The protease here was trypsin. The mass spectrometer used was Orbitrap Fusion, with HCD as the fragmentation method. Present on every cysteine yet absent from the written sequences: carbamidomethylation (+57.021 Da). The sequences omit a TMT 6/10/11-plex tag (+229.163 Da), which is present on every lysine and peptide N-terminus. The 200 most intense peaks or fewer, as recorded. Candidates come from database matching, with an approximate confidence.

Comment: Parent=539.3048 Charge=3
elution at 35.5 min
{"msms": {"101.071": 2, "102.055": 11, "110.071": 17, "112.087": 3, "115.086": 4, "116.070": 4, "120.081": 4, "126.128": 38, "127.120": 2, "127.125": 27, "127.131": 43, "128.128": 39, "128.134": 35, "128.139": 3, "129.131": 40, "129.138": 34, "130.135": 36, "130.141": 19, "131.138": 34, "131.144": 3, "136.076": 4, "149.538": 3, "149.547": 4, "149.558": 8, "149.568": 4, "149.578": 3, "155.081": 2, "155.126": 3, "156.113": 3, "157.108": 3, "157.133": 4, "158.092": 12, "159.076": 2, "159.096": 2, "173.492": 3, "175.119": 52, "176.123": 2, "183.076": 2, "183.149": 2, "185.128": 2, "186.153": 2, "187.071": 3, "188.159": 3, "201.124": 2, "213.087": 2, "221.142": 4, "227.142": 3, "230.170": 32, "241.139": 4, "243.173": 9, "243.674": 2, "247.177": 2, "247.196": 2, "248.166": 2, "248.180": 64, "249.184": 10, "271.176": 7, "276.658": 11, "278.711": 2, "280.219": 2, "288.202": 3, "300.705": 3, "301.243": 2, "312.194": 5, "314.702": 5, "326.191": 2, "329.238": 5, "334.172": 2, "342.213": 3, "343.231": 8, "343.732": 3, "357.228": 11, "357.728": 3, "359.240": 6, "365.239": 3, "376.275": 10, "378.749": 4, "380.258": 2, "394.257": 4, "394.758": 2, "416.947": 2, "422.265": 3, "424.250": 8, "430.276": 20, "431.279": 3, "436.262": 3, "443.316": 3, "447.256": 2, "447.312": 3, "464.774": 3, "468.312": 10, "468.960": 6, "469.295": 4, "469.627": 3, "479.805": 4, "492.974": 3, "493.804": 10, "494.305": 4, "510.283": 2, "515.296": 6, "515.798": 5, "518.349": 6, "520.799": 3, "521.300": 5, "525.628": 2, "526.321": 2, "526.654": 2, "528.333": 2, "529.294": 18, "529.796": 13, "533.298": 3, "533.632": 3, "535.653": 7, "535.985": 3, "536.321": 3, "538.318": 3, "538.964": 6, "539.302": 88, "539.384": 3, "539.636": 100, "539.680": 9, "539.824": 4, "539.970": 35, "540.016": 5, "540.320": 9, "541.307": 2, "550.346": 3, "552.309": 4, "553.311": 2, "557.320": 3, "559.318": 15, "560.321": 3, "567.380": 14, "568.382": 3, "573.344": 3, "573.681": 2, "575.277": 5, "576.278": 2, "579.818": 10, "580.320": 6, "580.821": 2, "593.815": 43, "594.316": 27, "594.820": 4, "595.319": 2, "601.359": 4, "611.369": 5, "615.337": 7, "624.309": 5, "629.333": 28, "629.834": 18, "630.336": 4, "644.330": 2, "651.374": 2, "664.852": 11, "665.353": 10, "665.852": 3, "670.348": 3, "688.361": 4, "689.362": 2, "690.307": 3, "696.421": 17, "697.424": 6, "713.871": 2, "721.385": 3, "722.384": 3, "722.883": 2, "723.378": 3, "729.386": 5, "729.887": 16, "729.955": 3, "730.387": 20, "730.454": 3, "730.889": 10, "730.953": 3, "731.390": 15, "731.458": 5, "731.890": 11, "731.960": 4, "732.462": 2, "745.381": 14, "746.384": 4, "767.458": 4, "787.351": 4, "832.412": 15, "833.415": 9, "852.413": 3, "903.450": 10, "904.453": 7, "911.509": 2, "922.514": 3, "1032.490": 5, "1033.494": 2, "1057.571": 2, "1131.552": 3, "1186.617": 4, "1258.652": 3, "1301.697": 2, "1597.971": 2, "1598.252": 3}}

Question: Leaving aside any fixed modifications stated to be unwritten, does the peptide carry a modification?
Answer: None to report.

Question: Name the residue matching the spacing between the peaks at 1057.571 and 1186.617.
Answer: The spacing of 129.046 matches glutamate (E), whose residue mass is 129.043.

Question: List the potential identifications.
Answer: VRVEASGEEAALR
Conf.: confident, 99%
Runners-up: none in contention

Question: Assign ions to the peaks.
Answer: imm(E) 102.055, imm(R-NH3) 112.087, tag reporter 126.128, tag reporter 127.120, tag reporter 127.125, tag reporter 127.131, tag reporter 128.128, tag reporter 128.134, tag reporter 128.139, tag reporter 129.131, tag reporter 129.138, tag reporter 130.135, tag reporter 130.141, tag reporter 131.138, tag reporter 131.144, y1-H2O+ 157.108, internal AL-CO 157.133, y1-NH3+ 158.092, internal AS 159.076, y1-NH3+ isotope 159.096, y1+ 175.119, y1+ isotope 176.123, internal AL 185.128, internal GE 187.071, cleaved tag 230.170, b2++ 243.173, b2++ isotope 243.674, y2-NH3+ 271.176, y2+ 288.202, a1+ 301.243, b1+ 329.238, y3-NH3+ 342.213, b4++ 357.228, b4++ isotope 357.728, y3+ 359.240, y4+ 430.276, y4+ isotope 431.279, b6++ 436.262, b7++ 464.774, b2-NH3+ 468.312, b8++ 529.294, b8++ isotope 529.796, p-H2O+++ 533.298, p-H2O+++ isotope 533.632, p+++ 539.302, p+++ isotope 539.636, p+++ 2nd isotope 539.970, y5-H2O+ 541.307, y5+ 559.318, y5+ isotope 560.321, b3-NH3+ 567.380, b3-NH3+ isotope 568.382, b9++ 593.815, b9++ isotope 594.316, b9++ 2nd isotope 594.820, b9++ 3rd isotope 595.319, b10++ 629.333, b10++ isotope 629.834, b10++ 2nd isotope 630.336, y12++ 644.330, b11++ 664.852, b11++ isotope 665.353, b11++ 2nd isotope 665.852, y6-H2O+ 670.348, y6+ 688.361, y6+ isotope 689.362, b4-NH3+ 696.421, b4-NH3+ isotope 697.424, y7+ 745.381, y7+ isotope 746.384, b5-NH3+ 767.458, y8+ 832.412, y8+ isotope 833.415, y9+ 903.450, y9+ isotope 904.453, b7-NH3+ 911.509, y10+ 1032.490, y10+ isotope 1033.494, b8+ 1057.571, y11+ 1131.552, b9+ 1186.617
Likely interfering peptide: GHQVIEVTAYNR, 3+, precursor 539.30. Ions: b2+ 424.250, b3+ 552.309, y5+ 624.309, b4+ 651.374, y6+ 723.378, y7+ 852.413